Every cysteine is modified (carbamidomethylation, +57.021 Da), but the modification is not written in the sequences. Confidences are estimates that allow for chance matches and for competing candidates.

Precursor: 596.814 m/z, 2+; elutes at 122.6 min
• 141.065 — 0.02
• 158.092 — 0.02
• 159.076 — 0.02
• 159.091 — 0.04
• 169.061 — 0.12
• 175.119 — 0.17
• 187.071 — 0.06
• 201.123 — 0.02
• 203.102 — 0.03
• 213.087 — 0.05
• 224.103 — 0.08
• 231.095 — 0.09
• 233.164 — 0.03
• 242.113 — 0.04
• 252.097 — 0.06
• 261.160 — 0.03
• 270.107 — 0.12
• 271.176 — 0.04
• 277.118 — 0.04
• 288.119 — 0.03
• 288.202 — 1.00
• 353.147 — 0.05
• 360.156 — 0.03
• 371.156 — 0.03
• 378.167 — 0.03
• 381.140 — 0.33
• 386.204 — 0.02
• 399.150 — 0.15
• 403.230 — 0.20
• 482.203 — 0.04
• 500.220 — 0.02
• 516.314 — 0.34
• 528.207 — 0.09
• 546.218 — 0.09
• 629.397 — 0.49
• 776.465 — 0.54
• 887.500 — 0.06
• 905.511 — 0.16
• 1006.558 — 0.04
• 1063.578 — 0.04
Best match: EGTEFLLDIR - near certain
Mods: none
Matched intensity: 83%
Cleavages seen: 9 of 9
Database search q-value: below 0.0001
Protein: Aminomethyltransferase (gcvT, Q6MQ03)
Position in protein: 335-344
Protein's organism: Bdellovibrio bacteriovorus
Neutral mass: 1191.613 Da
Order taken from the database: none
Annotated peaks: 158.092 y1-NH3 | 159.076 a2 | 169.061 b2-H2O | 175.119 y1 | 187.071 b2 | 203.102 internal-TE-CO | 213.087 internal-TE-H2O | 231.095 internal-TE | 233.164 internal-FL-CO | 261.160 internal-FL | 270.107 b3-H2O | 271.176 y2-NH3 | 277.118 internal-EF | 288.119 b3 | 288.202 y2 | 360.156 internal-TEF-H2O | 378.167 internal-TEF | 386.204 y3-NH3 | 399.150 b4-H2O | 403.230 y3 | 516.314 y4 | 546.218 b5-H2O | 629.397 y5 | 776.465 y6 | 887.500 y7-H2O | 905.511 y7 | 1006.558 y8 | 1063.578 y9

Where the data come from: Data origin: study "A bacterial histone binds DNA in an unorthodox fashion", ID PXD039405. Sample conditions: organism: Bdellovibrio bacteriovorus; material: cells; extract: whole cell extract; method: Q Exactive, HCD, 120 min gradient. Enzymatic digestion was performed using trypsin. These are HCD spectra.